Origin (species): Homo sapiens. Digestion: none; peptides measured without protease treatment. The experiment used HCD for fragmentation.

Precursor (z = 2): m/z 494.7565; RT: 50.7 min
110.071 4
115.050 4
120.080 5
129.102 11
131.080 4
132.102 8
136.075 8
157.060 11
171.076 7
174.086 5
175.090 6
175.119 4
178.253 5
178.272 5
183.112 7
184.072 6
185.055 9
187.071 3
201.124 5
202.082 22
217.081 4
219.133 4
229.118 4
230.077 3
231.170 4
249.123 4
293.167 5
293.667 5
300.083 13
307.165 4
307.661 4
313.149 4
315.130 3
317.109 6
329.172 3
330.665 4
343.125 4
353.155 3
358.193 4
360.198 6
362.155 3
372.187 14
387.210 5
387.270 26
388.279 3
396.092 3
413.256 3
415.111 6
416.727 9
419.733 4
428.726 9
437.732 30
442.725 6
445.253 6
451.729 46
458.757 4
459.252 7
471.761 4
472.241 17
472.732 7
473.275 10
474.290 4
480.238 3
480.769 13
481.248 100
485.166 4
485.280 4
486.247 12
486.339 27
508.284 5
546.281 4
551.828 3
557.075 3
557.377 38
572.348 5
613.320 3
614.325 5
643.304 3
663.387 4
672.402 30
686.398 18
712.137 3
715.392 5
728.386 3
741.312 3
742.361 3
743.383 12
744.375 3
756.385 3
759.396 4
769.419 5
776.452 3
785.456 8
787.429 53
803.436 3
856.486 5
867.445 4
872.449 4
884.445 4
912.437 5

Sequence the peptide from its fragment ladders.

Neutral precursor mass: 987.498 Da, from m/z 494.7565 at charge 2+.

The y series is read from the C-terminus and starts from water plus a proton (19.018):
y1 132.102: +113.084 = L/I
y2 231.170: +99.068 = V
y3 387.270: +156.100 = R
y4 486.339: +99.069 = V
y5 557.377: +71.038 = A
y6 672.402: +115.025 = D
y7 787.429: +115.027 = D
Gap from the last y ion to MH+: 201.08 = perhaps N + S (order unknown)

Start at 1.007 (a proton) and follow the b series from the N-terminus:
b2 202.082: +201.075 = perhaps N + S (order unknown)
b3 317.109: +115.027 = D

From these steps alone: <201.075>DDAVRVL. Mass does not tell L from I, so L stands for either.

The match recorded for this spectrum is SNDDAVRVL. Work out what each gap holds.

201.075 = SN (calculated 201.075)
Whole peptide: calculated 987.499 Da, measured 987.498.

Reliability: 99%
Ion assignments:
- y1, 132.102
- a2, 174.086
- b2-H2O, 184.072
- b2-NH3, 185.055
- b2, 202.082
- y2, 231.170
- b3-NH3, 300.083
- b3, 317.109
- y3, 387.270
- b4-NH3, 415.111
- y8-NH3²⁺, 442.725
- b5-H2O, 485.166
- precursor-NH3²⁺, 486.247
- y4, 486.339
- y5, 557.377
- y6, 672.402
- b7-NH3, 741.312
- y7-H2O, 769.419
- y7, 787.429
- y8-NH3, 884.445